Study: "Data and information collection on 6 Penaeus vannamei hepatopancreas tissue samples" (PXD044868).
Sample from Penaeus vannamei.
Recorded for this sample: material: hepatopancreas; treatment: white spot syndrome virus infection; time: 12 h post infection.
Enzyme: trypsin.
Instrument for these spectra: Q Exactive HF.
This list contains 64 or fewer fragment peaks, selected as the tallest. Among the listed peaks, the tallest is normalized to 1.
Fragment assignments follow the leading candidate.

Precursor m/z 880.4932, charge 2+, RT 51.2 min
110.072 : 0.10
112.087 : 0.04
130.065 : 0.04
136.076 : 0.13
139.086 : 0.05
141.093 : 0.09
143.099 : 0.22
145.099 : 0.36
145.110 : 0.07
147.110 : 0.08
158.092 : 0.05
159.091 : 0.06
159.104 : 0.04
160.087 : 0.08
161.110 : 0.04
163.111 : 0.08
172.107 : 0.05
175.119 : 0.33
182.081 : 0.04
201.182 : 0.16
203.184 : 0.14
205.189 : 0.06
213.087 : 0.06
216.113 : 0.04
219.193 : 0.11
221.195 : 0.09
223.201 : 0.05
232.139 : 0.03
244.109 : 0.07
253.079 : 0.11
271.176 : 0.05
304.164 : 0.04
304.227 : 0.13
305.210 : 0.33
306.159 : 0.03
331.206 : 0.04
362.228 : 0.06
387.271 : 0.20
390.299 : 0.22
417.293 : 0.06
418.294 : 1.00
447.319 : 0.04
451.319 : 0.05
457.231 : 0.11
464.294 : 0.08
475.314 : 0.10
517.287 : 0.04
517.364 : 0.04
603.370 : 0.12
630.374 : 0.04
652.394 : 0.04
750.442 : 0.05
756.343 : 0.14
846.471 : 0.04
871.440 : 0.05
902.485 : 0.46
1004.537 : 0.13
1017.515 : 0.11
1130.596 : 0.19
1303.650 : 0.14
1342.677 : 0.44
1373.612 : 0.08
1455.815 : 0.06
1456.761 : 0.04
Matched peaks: 175.119 [y1 +R]; 232.139 [y2 +G]; 331.206 [y3 +V]; 517.287 [y4 +W]; 902.485 [y8]; 1017.515 [y9 +N[Deamidated]]; 1130.596 [y10 +L]; 1342.677 [y12 +PD]; 418.294 [b1 +[iTRAQ8plex]-I]; 630.374 [b3 +PD]; 158.092 [y1-NH3]; 390.299 [a1]; 112.087 [Imm-R-NH3]; 159.091 [Imm-W]
Likeliest peptide: [iTRAQ8plex]-IPDLN[Deamidated]SNLAWVGR
Conf.: fairly confident, 90%
Elemental formula: C72[13C]7H126N21[15N]O23 | Mass error: +8.4 ppm | Bonds covered: 8 of 12 | From protein: Uncharacterized protein (C7M84_009146, A0A3R7M492) | Residues: 139-151 | Organism: Penaeus vannamei | Observed mass: 1758.972 Da